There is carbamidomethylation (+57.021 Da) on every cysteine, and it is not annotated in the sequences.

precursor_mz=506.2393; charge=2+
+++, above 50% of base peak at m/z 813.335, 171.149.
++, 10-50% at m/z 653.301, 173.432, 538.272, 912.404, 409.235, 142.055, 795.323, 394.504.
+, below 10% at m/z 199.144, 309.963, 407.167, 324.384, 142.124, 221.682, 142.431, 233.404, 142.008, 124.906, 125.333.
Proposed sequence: VVCDENGSK[Label:2H(4)] 0.99
Monoisotopic mass: 1010.4641 Da
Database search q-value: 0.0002
Precursor neutral mass: 1010.464 Da
Stretches of unproven order: N6-K9
Peak annotations: 409.235 y(4), 538.272 y(5), 653.301 y(6), 813.335 y(7), 407.167 y(7)^2, 912.404 y(8), 199.144 b(2), 795.323 y(7)-H2O, 171.149 a(2)

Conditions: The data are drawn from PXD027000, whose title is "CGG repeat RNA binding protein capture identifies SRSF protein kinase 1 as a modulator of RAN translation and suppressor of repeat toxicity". The sample analysed here came from Homo sapiens. Sample conditions: strain: HEK293T; material: cells; extract: FLAG pull-down of PP7-tagged RNA. Digestion was done with trypsin. The fragmentation method was HCD, and the measurements were made on Orbitrap Fusion.